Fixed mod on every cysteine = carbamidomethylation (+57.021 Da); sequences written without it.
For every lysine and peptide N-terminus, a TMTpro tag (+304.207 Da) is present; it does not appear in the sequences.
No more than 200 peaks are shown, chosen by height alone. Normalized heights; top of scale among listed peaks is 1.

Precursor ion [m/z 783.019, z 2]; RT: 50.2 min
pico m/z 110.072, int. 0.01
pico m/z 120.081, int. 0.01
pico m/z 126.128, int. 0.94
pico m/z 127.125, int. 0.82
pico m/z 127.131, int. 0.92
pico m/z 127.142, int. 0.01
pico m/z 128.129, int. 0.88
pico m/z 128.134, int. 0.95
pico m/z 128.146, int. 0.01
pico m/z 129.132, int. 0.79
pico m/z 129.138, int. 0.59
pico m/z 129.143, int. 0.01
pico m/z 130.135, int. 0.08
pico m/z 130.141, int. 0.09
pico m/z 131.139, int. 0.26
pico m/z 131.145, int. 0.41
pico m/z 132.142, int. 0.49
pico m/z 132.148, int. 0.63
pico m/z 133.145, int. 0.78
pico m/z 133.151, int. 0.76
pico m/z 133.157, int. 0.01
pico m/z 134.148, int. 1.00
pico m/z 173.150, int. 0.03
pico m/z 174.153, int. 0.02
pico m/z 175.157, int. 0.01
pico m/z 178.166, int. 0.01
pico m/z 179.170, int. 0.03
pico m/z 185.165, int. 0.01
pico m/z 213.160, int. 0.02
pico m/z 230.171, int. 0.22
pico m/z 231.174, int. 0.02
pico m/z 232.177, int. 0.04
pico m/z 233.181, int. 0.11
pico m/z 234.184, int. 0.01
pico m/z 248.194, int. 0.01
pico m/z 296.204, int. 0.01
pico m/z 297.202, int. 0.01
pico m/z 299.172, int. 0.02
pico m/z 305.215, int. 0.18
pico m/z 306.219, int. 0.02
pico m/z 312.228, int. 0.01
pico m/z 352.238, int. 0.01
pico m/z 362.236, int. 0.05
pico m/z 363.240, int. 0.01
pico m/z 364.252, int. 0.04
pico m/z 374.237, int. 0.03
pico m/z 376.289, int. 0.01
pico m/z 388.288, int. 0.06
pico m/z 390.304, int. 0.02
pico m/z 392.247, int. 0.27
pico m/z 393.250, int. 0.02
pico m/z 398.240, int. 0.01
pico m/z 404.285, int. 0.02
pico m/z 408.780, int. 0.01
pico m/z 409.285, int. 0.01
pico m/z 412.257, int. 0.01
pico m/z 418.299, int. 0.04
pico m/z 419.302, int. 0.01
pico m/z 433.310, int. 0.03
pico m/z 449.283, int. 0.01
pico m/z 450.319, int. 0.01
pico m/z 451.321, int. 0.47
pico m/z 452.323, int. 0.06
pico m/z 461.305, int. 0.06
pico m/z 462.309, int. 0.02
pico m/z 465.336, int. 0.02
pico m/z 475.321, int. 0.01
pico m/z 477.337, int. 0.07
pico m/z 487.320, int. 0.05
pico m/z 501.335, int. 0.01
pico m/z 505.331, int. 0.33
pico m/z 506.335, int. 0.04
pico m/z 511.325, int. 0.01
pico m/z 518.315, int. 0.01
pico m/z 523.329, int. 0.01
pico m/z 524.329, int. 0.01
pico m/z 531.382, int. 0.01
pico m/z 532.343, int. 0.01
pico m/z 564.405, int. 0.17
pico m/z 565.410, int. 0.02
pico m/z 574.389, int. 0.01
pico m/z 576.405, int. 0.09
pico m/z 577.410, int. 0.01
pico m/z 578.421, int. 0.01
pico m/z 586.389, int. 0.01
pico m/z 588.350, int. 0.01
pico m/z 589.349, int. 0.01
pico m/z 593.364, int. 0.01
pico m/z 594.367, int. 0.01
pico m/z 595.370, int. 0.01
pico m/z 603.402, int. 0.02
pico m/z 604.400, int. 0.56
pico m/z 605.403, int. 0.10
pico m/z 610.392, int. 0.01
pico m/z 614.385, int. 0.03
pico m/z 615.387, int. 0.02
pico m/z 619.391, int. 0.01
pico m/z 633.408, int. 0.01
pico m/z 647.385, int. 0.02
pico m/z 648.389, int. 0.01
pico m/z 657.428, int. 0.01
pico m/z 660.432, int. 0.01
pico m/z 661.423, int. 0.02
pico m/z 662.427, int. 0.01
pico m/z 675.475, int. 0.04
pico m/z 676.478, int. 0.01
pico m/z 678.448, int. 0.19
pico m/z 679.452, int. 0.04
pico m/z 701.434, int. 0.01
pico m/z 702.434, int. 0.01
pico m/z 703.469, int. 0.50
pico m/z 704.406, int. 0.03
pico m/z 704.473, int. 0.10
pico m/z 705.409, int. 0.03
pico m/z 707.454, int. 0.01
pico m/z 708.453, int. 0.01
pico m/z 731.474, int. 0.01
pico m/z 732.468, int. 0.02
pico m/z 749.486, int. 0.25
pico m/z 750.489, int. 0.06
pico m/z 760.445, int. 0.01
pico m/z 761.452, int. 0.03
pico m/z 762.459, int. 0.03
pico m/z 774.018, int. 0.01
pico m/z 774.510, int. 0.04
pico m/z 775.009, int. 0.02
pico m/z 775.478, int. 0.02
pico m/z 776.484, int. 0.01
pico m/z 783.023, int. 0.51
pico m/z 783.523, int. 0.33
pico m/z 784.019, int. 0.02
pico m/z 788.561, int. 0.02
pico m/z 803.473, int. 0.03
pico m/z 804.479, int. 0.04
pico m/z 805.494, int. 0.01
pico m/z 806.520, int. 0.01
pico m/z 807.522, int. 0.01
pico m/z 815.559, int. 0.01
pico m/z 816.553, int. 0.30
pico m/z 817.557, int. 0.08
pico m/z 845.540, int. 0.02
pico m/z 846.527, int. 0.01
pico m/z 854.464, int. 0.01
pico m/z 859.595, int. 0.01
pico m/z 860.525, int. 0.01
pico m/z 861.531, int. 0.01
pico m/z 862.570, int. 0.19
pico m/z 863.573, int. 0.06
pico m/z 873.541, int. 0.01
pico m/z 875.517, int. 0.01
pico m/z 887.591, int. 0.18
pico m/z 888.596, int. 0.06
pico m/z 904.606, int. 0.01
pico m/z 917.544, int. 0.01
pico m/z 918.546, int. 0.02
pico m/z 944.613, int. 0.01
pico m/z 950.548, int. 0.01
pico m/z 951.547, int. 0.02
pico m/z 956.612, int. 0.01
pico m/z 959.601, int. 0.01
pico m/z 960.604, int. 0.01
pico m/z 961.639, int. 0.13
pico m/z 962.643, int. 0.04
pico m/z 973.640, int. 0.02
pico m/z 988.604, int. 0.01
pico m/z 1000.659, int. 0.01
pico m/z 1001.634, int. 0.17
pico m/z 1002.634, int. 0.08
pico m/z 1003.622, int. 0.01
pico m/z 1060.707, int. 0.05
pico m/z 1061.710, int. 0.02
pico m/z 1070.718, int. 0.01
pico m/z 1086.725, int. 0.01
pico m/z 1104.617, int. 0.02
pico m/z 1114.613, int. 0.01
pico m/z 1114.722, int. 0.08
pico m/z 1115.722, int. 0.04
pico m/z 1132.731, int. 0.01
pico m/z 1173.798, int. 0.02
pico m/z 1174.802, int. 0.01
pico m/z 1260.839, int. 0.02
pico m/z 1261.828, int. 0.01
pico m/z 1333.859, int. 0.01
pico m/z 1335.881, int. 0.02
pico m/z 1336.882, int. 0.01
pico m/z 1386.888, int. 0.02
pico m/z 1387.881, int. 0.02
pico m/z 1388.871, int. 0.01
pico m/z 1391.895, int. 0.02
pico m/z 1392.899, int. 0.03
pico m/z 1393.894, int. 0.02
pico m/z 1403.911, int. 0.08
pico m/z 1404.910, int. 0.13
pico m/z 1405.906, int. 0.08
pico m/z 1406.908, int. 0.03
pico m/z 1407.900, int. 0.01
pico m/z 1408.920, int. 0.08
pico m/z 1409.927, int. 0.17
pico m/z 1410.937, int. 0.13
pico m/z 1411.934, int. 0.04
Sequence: SLVVLANIK
Assignment confidence: 99%
PTMs: only the fixed ones
Molecular formula: C60[13C]14H131N13[15N]4O18
Calculated mass: 1564.0209 Da
Cleavages seen: 8 of 8
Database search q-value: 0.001
Source protein: Acetyl-CoA acetyltransferase, mitochondrial (ACAT1, P24752)
Residues: 357-365
Organism: Homo sapiens
Measured neutral mass: 1564.023 Da
Annotation:
* 126.128 = reporter ion
* 127.125 = reporter ion
* 127.131 = reporter ion
* 128.129 = reporter ion
* 128.134 = reporter ion
* 129.132 = reporter ion
* 129.138 = reporter ion
* 129.143 = reporter ion
* 130.135 = reporter ion
* 130.141 = reporter ion
* 131.139 = reporter ion
* 131.145 = reporter ion
* 132.142 = reporter ion
* 132.148 = reporter ion
* 133.145 = reporter ion
* 133.151 = reporter ion
* 133.157 = reporter ion
* 134.148 = reporter ion
* 185.165 = LV-CO internal
* 213.160 = LV internal
* 299.172 = LAN internal
* 305.215 = cleaved tag
* 306.219 = cleaved tag isotope
* 312.228 = LVV internal
* 364.252 = a1
* 392.247 = b1
* 393.250 = b1 isotope
* 398.240 = VLAN internal
* 412.257 = LANI internal
* 433.310 = y1-H2O
* 451.321 = y1
* 452.323 = y1 isotope
* 477.337 = a2
* 487.320 = b2-H2O
* 505.331 = b2
* 506.335 = b2 isotope
* 564.405 = y2
* 565.410 = y2 isotope
* 576.405 = a3
* 577.410 = a3 isotope
* 586.389 = b3-H2O
* 604.400 = b3
* 605.403 = b3 isotope
* 661.423 = y3-NH3
* 662.427 = y3-NH3 isotope
* 675.475 = a4
* 676.478 = a4 isotope
* 678.448 = y3
* 679.452 = y3 isotope
* 703.469 = b4
* 704.473 = b4 isotope
* 731.474 = y4-H2O
* 749.486 = y4
* 750.489 = y4 isotope
* 774.018 = precursor-H2O++
* 774.510 = precursor-NH3++
* 775.009 = precursor-NH3++ isotope
* 783.023 = precursor++
* 783.523 = precursor++ isotope
* 784.019 = precursor++ 2nd isotope
* 788.561 = a5
* 816.553 = b5
* 817.557 = b5 isotope
* 845.540 = y5-NH3
* 859.595 = a6
* 862.570 = y5
* 863.573 = y5 isotope
* 887.591 = b6
* 888.596 = b6 isotope
* 944.613 = y6-NH3
* 961.639 = y6
* 962.643 = y6 isotope
* 973.640 = a7
* 1001.634 = b7
* 1002.634 = b7 isotope
* 1060.707 = y7
* 1061.710 = y7 isotope
* 1086.725 = a8
* 1114.722 = b8
* 1115.722 = b8 isotope
* 1173.798 = y8
* 1174.802 = y8 isotope

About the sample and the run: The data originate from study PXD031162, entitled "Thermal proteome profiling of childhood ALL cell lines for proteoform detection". The analysed material came from Homo sapiens. The sample: material: cells; health: childhood B cell precursor acute lymphoblastic leukemia; extract: soluble protein after heat treatment; fraction: 56. The protease used was trypsin. The fragmentation method was HCD, and the measurements were made on Q Exactive HF.